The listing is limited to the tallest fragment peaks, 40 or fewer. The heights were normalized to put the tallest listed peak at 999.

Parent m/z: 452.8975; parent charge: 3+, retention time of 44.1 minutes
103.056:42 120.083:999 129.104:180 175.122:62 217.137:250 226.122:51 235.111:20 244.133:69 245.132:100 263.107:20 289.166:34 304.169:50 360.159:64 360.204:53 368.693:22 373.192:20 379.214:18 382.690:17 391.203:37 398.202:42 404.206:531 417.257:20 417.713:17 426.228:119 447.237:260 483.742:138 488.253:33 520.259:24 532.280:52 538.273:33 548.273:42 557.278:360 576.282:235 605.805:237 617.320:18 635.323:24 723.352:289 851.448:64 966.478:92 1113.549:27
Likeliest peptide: HQLLDSMDLER
Reliability: highly likely, 90%
Chemical formula: C56H93N17O20S | Calculated mass: 1355.6503 Da | Explained intensity: 4% | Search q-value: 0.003 | Source protein: Elongation factor 4 (lepA, A0A1D2JX39) | Protein positions: 47-57 | Neutral mass: 1355.671 Da | Order not shown by the fragments: H1-L3, L4-D5, S6-M7, D8-E10
Fragment annotation:
mz,ion
175.122,y1
532.280,y4
304.169,b5^2
379.214,b3

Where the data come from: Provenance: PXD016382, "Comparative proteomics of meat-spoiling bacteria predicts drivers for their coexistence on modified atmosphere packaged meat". The sample: material: bacterial cells; medium: meat simulation medium; time: exponential growth phase. Cleaved with trypsin. MS instrument: Q Exactive HF-X | fragmentation: HCD.